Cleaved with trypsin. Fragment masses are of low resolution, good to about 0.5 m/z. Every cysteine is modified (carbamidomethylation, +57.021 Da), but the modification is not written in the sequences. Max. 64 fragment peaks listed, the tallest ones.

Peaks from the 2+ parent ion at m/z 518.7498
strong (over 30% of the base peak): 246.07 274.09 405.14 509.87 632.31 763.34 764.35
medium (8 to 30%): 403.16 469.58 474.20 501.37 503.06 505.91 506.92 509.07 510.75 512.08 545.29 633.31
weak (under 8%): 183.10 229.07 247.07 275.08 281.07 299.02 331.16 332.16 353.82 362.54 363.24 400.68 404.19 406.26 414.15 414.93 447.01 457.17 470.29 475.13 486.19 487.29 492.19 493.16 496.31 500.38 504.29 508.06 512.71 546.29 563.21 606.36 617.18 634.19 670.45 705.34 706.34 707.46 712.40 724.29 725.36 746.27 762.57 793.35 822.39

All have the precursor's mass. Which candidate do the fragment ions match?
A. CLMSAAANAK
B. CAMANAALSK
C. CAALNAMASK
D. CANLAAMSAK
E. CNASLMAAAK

It's A: CLMSAAANAK.

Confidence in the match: very strong, 99%
Labelled peaks:
* 763.34 = y8
* 509.87 = parent-H2O++
* 632.31 = y7
* 246.07 = a2
* 764.35 = y8 13C
* 274.09 = b2
* 405.14 = b3
* 545.29 = y6
* 474.20 = y5 or b4-H2O
* 633.31 = y7 13C
* 403.16 = y4
* 406.26 = b3 13C
* 332.16 = y3
* 492.19 = b4
* 546.29 = y6 13C
* 705.34 = b7
* 563.21 = b5
* 493.16 = b4 13C
* 404.19 = y4 13C
* 457.17 = y5-NH3